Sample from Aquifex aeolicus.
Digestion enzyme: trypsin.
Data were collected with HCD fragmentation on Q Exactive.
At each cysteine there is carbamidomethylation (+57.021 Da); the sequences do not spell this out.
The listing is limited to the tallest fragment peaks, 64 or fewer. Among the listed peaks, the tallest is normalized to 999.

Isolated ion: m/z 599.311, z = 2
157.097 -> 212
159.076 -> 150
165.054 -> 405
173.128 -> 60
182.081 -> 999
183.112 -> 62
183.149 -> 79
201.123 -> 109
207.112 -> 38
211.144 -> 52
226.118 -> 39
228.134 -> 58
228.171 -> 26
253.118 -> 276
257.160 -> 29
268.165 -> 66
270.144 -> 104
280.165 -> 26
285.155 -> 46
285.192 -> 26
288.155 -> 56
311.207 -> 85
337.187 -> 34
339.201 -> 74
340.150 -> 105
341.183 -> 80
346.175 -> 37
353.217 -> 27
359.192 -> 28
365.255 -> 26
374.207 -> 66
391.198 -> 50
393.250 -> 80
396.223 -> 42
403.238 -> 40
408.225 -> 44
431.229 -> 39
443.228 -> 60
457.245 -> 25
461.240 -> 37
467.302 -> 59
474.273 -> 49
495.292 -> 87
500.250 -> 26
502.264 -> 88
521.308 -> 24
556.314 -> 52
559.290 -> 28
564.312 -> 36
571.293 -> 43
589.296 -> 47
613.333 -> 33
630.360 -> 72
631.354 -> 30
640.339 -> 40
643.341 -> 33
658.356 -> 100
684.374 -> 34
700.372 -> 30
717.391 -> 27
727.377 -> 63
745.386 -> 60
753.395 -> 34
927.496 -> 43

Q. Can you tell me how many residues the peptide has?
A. It contains 12 residues.

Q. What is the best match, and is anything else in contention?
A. GVAGPLYSISAY
Chance of being right: 99%

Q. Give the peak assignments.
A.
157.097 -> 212 b2+
159.076 -> 150 int(SA)
165.054 -> 405 ?
173.128 -> 60 int(SI-CO)
182.081 -> 999 y1+
183.112 -> 62 int(SI-H2O)
183.149 -> 79 int(PL-CO)
201.123 -> 109 int(SI)
207.112 -> 38 ?
211.144 -> 52 int(PL)
226.118 -> 39 int(AGP)
228.134 -> 58 b3+
228.171 -> 26 ?
253.118 -> 276 y2+
257.160 -> 29 a4+
268.165 -> 66 int(GPL)
270.144 -> 104 int(SIS-H2O)
280.165 -> 26 ?
285.155 -> 46 b4+
285.192 -> 26 ?
288.155 -> 56 int(SIS)
311.207 -> 85 ?
337.187 -> 34 ?
339.201 -> 74 int(AGPL)
340.150 -> 105 y3+
341.183 -> 80 ?
346.175 -> 37 ?
353.217 -> 27 ?
359.192 -> 28 int(SISA)
365.255 -> 26 ?
374.207 -> 66 int(PLY)
391.198 -> 50 ?
393.250 -> 80 ?
396.223 -> 42 ?
403.238 -> 40 ?
408.225 -> 44 ?
431.229 -> 39 int(GPLY)
443.228 -> 60 ?
457.245 -> 25 ?
461.240 -> 37 int(PLYS)
467.302 -> 59 ?
474.273 -> 49 ?
495.292 -> 87 b6+
500.250 -> 26 ?
502.264 -> 88 ?
521.308 -> 24 ?
556.314 -> 52 ?
559.290 -> 28 ?
564.312 -> 36 ?
571.293 -> 43 ?
589.296 -> 47 ?
613.333 -> 33 ?
630.360 -> 72 a7+
631.354 -> 30 ?
640.339 -> 40 b7-H2O+
643.341 -> 33 ?
658.356 -> 100 b7+
684.374 -> 34 ?
700.372 -> 30 ?
717.391 -> 27 a8+
727.377 -> 63 b8-H2O+
745.386 -> 60 b8+
753.395 -> 34 ?
927.496 -> 43 b10-H2O+

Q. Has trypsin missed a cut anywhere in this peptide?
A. No.